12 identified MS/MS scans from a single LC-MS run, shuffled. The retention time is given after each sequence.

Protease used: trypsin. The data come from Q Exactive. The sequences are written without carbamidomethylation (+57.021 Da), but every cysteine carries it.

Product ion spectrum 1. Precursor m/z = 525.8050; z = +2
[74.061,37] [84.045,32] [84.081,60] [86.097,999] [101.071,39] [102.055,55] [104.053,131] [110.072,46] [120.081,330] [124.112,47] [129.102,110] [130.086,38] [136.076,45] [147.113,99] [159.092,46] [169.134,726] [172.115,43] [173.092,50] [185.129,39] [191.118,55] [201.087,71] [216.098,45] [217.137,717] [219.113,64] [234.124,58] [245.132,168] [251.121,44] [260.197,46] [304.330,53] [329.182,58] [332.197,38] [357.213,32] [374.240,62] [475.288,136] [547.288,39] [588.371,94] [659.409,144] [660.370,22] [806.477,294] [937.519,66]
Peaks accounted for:
147.113 y(1) +K
260.197 y(2) +I
374.240 y(3) +N
475.288 y(4) +T
588.371 y(5) +L
659.409 y(6) +A
806.477 y(7) +F
937.519 y(8) +M
245.132 b(2) +IM
129.102 y(1)-H2O
130.086 y(1)-NH3
357.213 y(3)-NH3
217.137 a(2)
185.129 AL internal
191.118 FA-CO internal
216.098 TN internal
219.113 FA internal
329.182 LTN internal
332.197 FAL internal
74.061 imm T
84.081 imm K-NH3
86.097 imm L/I
104.053 imm M
120.081 imm F
Sequences that fit: {"IMFALTNIK": "99%"}
Retention time: 77.4 min

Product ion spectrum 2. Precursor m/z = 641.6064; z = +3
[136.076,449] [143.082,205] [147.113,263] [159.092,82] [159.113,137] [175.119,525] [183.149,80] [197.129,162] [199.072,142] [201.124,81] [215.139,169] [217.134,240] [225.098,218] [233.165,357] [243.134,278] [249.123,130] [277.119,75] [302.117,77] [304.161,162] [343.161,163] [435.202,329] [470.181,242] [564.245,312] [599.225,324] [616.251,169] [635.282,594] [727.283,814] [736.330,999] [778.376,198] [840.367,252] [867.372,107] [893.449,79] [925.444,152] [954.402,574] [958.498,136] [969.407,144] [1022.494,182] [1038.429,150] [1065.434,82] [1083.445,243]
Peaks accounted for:
175.119 y(1) +R
304.161 y(2) +E
435.202 y(3) +M
564.245 y(4) +E
635.282 y(5) +A
736.330 y(6) +T
867.372 y(7) +M
954.402 y(8) +S
1083.445 y(9) +E
225.098 b(2) +HS
470.181 b(4) +MN
599.225 b(5) +E
727.283 b(6) +Q
840.367 b(7) +L
969.407 b(8) +E
1065.434 y(9)-H2O
1038.429 b(9)-H2O
215.139 LE-CO internal
243.134 LE internal
Sequences that fit: {"HSMNEQLESMTAEMER": "99%"}
Retention time: 67.4 min

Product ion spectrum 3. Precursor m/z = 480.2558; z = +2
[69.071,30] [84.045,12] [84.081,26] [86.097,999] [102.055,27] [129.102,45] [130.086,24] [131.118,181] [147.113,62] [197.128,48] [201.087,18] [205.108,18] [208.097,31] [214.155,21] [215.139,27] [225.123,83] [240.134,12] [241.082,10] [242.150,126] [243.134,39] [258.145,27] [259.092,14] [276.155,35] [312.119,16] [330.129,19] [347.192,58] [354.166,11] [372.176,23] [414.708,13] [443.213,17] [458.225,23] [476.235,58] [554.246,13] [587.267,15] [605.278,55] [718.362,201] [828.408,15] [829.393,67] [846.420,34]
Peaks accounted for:
147.113 y(1) +K
276.155 y(2) +E
347.192 y(3) +A
476.235 y(4) +E
605.278 y(5) +E
718.362 y(6) +L
846.420 y(7) +Q
242.150 b(2) +IQ
129.102 y(1)-H2O
130.086 y(1)-NH3
258.145 y(2)-H2O
458.225 y(4)-H2O
587.267 y(5)-H2O
828.408 y(7)-H2O
829.393 y(7)-NH3
414.708 y(7)-H2O^2
225.123 b(2)-NH3
214.155 a(2)
201.087 EA internal
215.139 LE-CO internal
241.082 EE-H2O internal
243.134 LE internal
259.092 EE internal
312.119 EEA-H2O internal
330.129 EEA internal
354.166 LEE-H2O internal
372.176 LEE internal
443.213 LEEA internal
84.045 imm E-H2O
84.081 imm K-NH3
86.097 imm L/I
102.055 imm E
Sequences that fit: {"IQLEEAEK": "99%"}
Retention time: 36.7 min

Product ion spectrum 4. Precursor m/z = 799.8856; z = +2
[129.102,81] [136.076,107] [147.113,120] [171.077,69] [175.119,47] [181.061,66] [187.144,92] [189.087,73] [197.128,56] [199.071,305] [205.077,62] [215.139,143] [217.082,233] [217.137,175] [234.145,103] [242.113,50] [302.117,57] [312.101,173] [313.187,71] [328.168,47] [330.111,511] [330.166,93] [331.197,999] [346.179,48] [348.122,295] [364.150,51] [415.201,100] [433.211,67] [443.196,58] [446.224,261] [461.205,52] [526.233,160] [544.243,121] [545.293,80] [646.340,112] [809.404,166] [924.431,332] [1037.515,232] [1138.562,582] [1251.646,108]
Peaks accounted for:
147.113 y(1) +K
234.145 y(2) +S
331.197 y(3) +P
446.224 y(4) +D
545.293 y(5) +V
646.340 y(6) +T
809.404 y(7) +Y
924.431 y(8) +D
1037.515 y(9) +L
1138.562 y(10) +T
1251.646 y(11) +I
217.082 b(2) +ES
348.122 b(3) +M
461.205 b(4) +I
129.102 y(1)-H2O
313.187 y(3)-H2O
199.071 b(2)-H2O
330.111 b(3)-H2O
443.196 b(4)-H2O
544.243 b(5)-H2O
189.087 a(2)
433.211 a(4)
187.144 IT-CO internal
197.128 IT-H2O internal
215.139 IT internal
328.168 MIT-H2O internal
330.166 TLD internal
346.179 MIT internal
136.076 imm Y
Sequences that fit: {"ESMITLDYTVDPSK": "99%"}
Retention time: 71.5 min

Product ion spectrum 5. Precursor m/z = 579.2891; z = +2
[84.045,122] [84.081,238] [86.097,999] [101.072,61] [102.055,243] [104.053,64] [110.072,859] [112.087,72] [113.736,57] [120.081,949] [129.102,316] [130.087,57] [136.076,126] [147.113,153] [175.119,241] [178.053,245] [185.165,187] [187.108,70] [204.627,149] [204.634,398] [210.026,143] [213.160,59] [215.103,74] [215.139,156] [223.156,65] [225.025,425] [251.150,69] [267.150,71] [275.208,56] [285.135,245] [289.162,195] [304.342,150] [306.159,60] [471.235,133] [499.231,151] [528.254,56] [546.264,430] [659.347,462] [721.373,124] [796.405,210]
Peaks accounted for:
175.119 y(1) +R
289.162 y(2) +N
546.264 y(4) +QE
659.347 y(5) +I
796.405 y(6) +H
215.103 b(2) +VD
499.231 b(4) +FH
528.254 y(4)-H2O
187.108 a(2)
471.235 a(4)
223.156 HI-CO internal
251.150 HI internal
285.135 FH internal
84.045 imm E-H2O
86.097 imm L/I
101.072 imm Q
102.055 imm E
110.072 imm H
112.087 imm R-NH3
120.081 imm F
Sequences that fit: {"VDFHIQENR": "99%"}
Retention time: 43.9 min

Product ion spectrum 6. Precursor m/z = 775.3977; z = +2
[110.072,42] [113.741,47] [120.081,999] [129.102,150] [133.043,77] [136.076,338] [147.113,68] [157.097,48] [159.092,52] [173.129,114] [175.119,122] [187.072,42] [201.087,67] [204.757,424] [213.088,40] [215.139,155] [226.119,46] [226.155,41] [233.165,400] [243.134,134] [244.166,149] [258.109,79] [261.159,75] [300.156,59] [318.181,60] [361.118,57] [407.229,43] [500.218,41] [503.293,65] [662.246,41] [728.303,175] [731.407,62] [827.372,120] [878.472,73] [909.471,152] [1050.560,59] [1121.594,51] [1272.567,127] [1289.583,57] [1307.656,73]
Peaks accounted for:
175.119 y(1) +R
503.293 y(4) +QIS
731.407 y(6) +LD
878.472 y(7) +F
1050.560 y(9) +AT
1121.594 y(10) +A
1307.656 y(12) +GE
243.134 b(2) +IE
300.156 b(3) +G
215.139 a(2)
258.109 GEA internal
120.081 imm F
Sequences that fit: {"IEGEAATFLDQISR": "99%"}
Retention time: 81.1 min

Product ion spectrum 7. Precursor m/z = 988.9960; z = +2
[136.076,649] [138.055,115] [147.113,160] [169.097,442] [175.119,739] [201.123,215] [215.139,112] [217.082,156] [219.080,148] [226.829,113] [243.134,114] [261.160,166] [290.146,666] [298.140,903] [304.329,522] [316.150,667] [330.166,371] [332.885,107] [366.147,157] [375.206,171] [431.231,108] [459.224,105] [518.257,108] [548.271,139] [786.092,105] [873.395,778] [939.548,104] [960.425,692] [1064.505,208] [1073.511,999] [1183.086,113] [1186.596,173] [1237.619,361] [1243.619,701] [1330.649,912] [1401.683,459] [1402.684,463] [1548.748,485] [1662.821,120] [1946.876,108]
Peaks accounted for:
175.119 y(1) +R
290.146 y(2) +D
518.257 y(4) +LD
873.395 y(7) +PEE
960.425 y(8) +S
1073.511 y(9) +L
1186.596 y(10) +I
1243.619 y(11) +G
1330.649 y(12) +S
1401.683 y(13) +A
1548.748 y(14) +F
316.150 b(3) +VSE
169.097 b(2)-H2O
298.140 b(3)-H2O
201.123 LS internal
215.139 EI-CO internal
217.082 SE internal
243.134 EI internal
261.160 IF internal
330.166 SEI internal
1402.684 y(13) 13C
Sequences that fit: {"VSEIFASGILSPEELDDR": "99%"}
Retention time: 88.0 min

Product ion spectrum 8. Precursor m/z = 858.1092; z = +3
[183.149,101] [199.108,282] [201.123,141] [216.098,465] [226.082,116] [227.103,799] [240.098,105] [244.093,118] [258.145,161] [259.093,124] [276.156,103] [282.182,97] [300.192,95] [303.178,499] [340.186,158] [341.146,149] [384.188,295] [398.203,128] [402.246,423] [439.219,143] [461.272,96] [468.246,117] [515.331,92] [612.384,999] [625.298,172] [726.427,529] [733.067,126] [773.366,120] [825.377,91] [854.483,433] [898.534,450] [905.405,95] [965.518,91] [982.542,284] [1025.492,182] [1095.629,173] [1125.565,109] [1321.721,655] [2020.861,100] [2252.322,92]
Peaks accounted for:
303.178 y(2) +QR
402.246 y(3) +V
515.331 y(4) +L
612.384 y(5) +P
726.427 y(6) +N
854.483 y(7) +Q
982.542 y(8) +Q
1095.629 y(9) +L
1321.721 y(11) +PE
216.098 b(3) +SGA
773.366 b(8)
965.518 y(8)-NH3
398.203 b(5)-H2O
199.108 PE-CO internal
201.123 LS internal
227.103 PE internal
259.093 EE internal
282.182 LSV-H2O internal
300.192 LSV internal
340.186 LPE internal
468.246 PELQ internal
Sequences that fit: {"SGALSVEEFMSLPELQQNPLVQR": "99%"}
Retention time: 104.5 min

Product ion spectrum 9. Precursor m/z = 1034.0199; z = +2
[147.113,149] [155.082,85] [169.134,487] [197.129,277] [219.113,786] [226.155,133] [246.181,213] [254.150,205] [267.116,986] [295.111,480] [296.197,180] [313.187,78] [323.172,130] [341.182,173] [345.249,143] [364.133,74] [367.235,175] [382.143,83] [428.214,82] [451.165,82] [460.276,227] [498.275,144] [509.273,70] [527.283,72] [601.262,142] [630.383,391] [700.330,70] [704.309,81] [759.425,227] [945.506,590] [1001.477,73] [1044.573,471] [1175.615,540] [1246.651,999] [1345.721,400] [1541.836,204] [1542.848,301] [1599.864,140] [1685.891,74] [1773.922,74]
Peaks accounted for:
147.113 y(1) +K
246.181 y(2) +V
345.249 y(3) +V
460.276 y(4) +D
630.383 y(6) +GL
759.425 y(7) +E
945.506 y(8) +W
1044.573 y(9) +V
1175.615 y(10) +M
1246.651 y(11) +A
1345.721 y(12) +V
1541.836 y(14) +PV
1685.891 y(16) +SG
295.111 b(2) +YM
382.143 b(3) +S
364.133 b(3)-H2O
451.165 b(4)-H2O
704.309 b(7)-H2O
267.116 a(2)
155.082 GP internal
169.134 PV-CO internal
197.129 PV internal
254.150 GPV internal
296.197 PVV internal
341.182 SGPV internal
367.235 PVVA internal
498.275 PVVAM internal
1542.848 y(14) 13C
Sequences that fit: {"YMSSGPVVAMVWEGLDVVK": "99%"}
Retention time: 111.8 min

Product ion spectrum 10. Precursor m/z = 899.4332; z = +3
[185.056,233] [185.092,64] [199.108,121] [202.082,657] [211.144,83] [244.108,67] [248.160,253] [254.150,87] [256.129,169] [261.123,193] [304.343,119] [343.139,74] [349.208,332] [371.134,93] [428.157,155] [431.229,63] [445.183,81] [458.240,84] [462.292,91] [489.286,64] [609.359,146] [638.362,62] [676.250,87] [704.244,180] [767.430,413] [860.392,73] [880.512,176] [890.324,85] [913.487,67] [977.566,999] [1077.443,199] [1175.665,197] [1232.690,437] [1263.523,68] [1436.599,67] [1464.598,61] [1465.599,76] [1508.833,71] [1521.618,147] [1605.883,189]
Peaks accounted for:
248.160 y(2) +TK
349.208 y(3) +T
462.292 y(4) +I
609.359 y(5) +F
767.430 y(7) +GT
880.512 y(8) +L
977.566 y(9) +P
489.286 y(9)^2
1175.665 y(11) +PT
1232.690 y(12) +G
1508.833 y(14) +YI
1605.883 y(15) +P
202.082 b(2) +SN
445.183 b(4) +WG
1464.598 b(12)
1521.618 b(13) +G
185.056 b(2)-NH3
371.134 b(3)-NH3
428.157 b(4)-NH3
1436.599 a(12)
199.108 PT internal
211.144 PL internal
244.108 WG internal
256.129 GPT internal
261.123 PY internal
431.229 PYIG internal
1465.599 b(12) 13C
Sequences that fit: {"SNWGCSFDHPYIGPTPLGTFITTK": "99%"}
Retention time: 91.1 min

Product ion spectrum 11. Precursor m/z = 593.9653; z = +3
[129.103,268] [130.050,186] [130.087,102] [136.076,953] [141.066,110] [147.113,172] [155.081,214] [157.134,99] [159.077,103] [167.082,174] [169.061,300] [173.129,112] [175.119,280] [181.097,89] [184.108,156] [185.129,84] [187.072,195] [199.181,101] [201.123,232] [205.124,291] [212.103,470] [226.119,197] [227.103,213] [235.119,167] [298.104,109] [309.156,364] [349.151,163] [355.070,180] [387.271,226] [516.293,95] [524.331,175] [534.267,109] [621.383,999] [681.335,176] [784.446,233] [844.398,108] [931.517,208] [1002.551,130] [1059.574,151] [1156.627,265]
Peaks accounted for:
175.119 y(1) +R
387.271 y(3) +VL
524.331 y(4) +H
621.383 y(5) +P
784.446 y(6) +Y
931.517 y(7) +F
1002.551 y(8) +A
1059.574 y(9) +G
1156.627 y(10) +P
187.072 b(2) +EG
169.061 b(2)-H2O
298.104 b(3)-H2O
159.077 a(2)
155.081 PG internal
184.108 PN-CO internal
212.103 PN internal
226.119 PGA internal
227.103 EP internal
235.119 PH internal
309.156 PPN internal
534.267 PPNPGA internal
136.076 imm Y
Sequences that fit: {"EGEPPNPGAFYPHVLR": "99%"}
Retention time: 67.2 min

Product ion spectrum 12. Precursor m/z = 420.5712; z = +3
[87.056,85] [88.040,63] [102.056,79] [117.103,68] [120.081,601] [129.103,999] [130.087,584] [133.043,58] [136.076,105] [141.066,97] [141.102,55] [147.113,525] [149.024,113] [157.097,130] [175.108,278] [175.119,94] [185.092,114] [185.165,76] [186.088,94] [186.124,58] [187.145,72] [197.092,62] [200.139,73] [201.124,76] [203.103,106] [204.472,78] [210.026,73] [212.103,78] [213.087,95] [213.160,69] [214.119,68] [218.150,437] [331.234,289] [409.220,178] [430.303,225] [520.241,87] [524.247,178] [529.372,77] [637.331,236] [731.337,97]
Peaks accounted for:
147.113 y(1) +K
218.150 y(2) +A
331.234 y(3) +I
430.303 y(4) +V
529.372 y(5) +V
520.241 b(4)
731.337 b(6) +PN
129.103 y(1)-H2O
130.087 y(1)-NH3
200.139 y(2)-H2O
201.124 y(2)-NH3
185.165 VI-CO internal
186.124 NV-CO internal
212.103 PN internal
213.160 VI internal
214.119 NV internal
87.056 imm N
88.040 imm D
102.056 imm E
120.081 imm F
Sequences that fit: {"FKDEPNVVIAK": "99%"}
Retention time: 45.3 min